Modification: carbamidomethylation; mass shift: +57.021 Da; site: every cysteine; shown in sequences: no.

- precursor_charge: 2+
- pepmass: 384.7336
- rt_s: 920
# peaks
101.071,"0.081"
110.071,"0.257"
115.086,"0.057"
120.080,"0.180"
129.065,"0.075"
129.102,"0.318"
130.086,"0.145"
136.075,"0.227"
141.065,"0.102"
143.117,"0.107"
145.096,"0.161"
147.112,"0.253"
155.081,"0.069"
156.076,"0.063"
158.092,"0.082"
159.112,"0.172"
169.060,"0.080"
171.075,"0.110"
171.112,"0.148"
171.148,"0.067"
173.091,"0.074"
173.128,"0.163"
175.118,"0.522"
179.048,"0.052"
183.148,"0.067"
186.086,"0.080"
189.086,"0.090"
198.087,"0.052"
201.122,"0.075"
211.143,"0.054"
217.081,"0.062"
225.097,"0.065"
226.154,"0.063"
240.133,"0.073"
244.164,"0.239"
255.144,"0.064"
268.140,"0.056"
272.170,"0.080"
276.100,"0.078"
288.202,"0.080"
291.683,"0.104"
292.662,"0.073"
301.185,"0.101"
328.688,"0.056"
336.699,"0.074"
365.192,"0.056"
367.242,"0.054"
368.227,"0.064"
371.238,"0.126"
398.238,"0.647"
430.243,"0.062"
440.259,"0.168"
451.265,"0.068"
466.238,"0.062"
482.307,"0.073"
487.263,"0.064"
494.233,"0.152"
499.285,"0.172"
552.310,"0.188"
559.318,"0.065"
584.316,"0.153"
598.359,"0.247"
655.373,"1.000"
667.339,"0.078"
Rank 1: IGVTPGPK (99%)
Elemental formula: C35H61N9O10
Calculated monoisotopic mass: 767.4541 Da
Precursor mass error: -1.9 ppm
Share of listed intensity explained: 39%
Bond coverage: 7 of 7
Source protein: Glutamate-rich protein 3-like isoform X1 (LOC116299761, A0A6P8I702)
Position in protein: 870-877
Observed mass: 767.453 Da
Residues the ladder does not order: none
Annotated peaks:
mz,ion
129.10,y1-H2O
130.09,y1-NH3
143.12,a2
147.11,y1
171.11,b2
226.15,y2-H2O
244.16,y2
301.19,y3
398.24,y4
499.29,y5
598.36,y6
655.37,y7

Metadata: Organism: Actinia fragacea. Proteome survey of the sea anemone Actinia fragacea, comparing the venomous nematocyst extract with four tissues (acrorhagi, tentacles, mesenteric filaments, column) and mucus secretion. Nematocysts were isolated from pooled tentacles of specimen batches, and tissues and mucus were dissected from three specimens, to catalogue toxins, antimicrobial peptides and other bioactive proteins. Protein digestion was performed with trypsin. Fragmentation was carried out by HCD, with Q Exactive HF as the instrument.